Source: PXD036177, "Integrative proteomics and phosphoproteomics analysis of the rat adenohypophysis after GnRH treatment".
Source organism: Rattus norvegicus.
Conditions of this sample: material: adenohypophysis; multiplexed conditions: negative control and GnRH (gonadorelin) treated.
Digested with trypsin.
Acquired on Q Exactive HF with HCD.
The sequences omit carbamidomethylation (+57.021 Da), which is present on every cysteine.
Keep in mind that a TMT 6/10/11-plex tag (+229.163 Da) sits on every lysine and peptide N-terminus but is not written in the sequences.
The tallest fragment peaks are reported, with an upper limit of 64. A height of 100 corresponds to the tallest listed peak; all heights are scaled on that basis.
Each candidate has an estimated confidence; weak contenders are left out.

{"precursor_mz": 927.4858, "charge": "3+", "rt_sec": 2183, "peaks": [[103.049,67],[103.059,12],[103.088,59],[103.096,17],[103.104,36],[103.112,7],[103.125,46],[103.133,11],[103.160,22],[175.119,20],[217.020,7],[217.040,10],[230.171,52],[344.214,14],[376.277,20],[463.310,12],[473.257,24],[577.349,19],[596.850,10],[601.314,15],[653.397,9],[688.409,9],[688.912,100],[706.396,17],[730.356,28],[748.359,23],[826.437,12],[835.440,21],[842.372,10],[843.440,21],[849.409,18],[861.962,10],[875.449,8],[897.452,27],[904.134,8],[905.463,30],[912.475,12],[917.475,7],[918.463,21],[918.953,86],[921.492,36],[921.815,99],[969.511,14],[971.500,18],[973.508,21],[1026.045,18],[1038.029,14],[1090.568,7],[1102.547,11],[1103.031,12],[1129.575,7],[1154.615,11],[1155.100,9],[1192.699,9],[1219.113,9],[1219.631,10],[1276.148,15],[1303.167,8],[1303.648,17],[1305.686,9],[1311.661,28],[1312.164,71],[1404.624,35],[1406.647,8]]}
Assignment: NEQELQSACDALKEENSK
Match probability: 99%
Modifications: only the fixed ones
Molecular formula: C107[13C]12H197N28[15N]3O42S
Calculated monoisotopic mass: 2779.4267 Da
Mass error: +3.2 ppm
Backbone bonds with an ion: 16 of 17
Measured neutral mass: 2779.436 Da
Stretches of unproven order: C9-D10
Assigned peaks:
- y1, 376.28
- y2, 463.31
- y3, 577.35
- y4, 706.40
- y5, 835.44
- y6, 1192.70
- y6^2, 596.85
- y7^2, 653.40
- y8^2, 688.91
- y10^2, 826.44
- y11^2, 861.96
- y12^2, 905.46
- y13^2, 969.51
- y14^2, 1026.05
- y15^2, 1090.57
- y16^2, 1154.62
- y17^2, 1219.11
- b1, 344.21
- b2, 473.26
- b3, 601.31
- b4, 730.36
- b5, 843.44
- b6, 971.50
- b8, 1129.58
- b10, 1404.62
- b13^2, 973.51
- b14^2, 1038.03
- b15^2, 1102.55
- precursor-H2O^3, 921.49
- precursor-NH3^3, 921.82
- tag ion, 230.17